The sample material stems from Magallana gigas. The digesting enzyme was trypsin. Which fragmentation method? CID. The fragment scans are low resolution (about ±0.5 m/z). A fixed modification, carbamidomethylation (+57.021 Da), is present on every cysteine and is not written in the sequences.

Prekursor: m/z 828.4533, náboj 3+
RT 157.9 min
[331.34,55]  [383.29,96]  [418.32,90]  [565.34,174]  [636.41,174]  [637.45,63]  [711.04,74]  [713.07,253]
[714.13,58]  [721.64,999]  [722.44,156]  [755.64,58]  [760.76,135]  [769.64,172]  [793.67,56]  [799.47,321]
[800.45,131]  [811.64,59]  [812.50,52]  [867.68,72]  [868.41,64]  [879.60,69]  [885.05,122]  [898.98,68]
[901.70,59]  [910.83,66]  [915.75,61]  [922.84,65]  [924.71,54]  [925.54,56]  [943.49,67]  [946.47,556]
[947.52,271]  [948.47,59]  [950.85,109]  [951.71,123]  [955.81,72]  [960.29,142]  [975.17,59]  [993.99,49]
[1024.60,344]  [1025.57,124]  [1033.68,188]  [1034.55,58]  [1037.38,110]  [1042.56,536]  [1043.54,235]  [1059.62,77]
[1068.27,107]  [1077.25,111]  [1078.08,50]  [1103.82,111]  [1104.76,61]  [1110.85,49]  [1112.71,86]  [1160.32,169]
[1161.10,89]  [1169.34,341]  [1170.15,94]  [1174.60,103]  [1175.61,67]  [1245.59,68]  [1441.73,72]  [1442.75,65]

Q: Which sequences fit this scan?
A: VLSEAIKDSVPVADIFYAFSALK 99%

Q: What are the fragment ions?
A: y3 (331.34); y4 (418.32); y5 (565.34); y6 (636.41); y7 (799.47); y8 (946.47); y9 (1059.62); y10 (1174.60); y11 (1245.59); y13 (1441.73); y13^2+ (721.64); b9 (943.49); b10 (1042.56); b14^2+ (713.07); b15^2+ (769.64); b17^2+ (924.71); b18^2+ (960.29); b19^2+ (1033.68); b20^2+ (1077.25); b21^2+ (1112.71); b22^2+ (1169.34); b9-H2O (925.54); b20-H2O^2+ (1068.27); b21-H2O^2+ (1103.82); b22-H2O^2+ (1160.32); b10-H2O or b19-H2O^2+ (1024.60); y6 M+1 (637.45); y7 M+1 (800.45); y8 M+1 (947.52); b10 M+1 (1043.54); y10 M+1 (1175.61); y13 M+1 (1442.75)

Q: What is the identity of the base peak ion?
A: It is y13^2+ at m/z 721.64: the last 13 residues (PVADIFYAFSALK), charge 2+.